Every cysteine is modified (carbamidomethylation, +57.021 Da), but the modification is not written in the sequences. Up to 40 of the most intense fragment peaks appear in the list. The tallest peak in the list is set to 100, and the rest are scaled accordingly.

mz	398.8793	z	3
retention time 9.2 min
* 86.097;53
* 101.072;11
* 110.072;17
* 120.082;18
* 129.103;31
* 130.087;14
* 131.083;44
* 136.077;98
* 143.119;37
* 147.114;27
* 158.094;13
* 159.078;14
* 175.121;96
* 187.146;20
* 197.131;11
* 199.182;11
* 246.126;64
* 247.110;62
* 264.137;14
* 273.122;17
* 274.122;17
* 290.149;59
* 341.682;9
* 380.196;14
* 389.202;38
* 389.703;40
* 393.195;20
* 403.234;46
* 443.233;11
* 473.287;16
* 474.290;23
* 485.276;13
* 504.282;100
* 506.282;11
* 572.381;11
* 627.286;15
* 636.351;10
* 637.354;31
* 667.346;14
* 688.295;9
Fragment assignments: 147.114 y1 +K, 380.196 b3 +HIE, 129.103 y1-H2O, 130.087 y1-NH3, 393.195 parent-NH3+++, 86.097 L/I immonium, 101.072 Q immonium, 110.072 H immonium
Best candidate: HIELQTGPDGK 0.60; another sequence or form 0.40
Observed mass: 1193.616 Da

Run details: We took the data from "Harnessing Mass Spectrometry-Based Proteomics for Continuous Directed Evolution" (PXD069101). The sample was obtained from Saccharomyces cerevisiae. Protease for the digest: trypsin. Tandem mass spectra were obtained by HCD.